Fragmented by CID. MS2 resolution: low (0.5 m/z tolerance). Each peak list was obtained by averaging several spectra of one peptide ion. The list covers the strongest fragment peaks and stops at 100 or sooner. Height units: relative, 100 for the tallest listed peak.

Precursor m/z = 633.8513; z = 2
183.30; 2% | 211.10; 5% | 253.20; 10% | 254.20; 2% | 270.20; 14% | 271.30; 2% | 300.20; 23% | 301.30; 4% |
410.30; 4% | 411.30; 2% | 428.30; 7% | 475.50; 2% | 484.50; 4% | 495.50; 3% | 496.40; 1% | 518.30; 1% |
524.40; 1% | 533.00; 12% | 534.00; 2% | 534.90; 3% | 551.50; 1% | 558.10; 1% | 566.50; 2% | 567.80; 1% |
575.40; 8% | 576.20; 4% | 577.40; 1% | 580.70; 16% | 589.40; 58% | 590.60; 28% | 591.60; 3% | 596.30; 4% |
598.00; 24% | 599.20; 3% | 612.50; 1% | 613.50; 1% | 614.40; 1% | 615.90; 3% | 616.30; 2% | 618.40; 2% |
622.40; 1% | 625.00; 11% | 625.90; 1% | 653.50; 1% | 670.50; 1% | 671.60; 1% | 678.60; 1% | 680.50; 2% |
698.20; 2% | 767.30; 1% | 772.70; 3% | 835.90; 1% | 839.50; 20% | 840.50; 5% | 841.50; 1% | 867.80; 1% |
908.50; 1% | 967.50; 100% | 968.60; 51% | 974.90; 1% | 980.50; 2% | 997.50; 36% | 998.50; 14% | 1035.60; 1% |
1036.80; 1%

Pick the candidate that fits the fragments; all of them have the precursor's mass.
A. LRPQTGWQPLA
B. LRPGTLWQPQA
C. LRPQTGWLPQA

The answer is LRPQTGWQPLA, option A. Matched b and y ion counts: 16 for A, 4 for B and 12 for C.

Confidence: near certain
Annotated peaks: 253.20 [b2-NH3]; 270.20 [b2]; 300.20 [y3]; 410.30 [y4-H2O]; 428.30 [y4]; 495.50 [b4]; 496.40 [b4 13C]; 533.00 [b9++]; 589.40 [b10++]; 625.00 [precursor-H2O++]; 839.50 [b7]; 840.50 [b7 13C]; 967.50 [b8]; 968.60 [b8 13C]; 997.50 [y9]; 998.50 [y9 13C]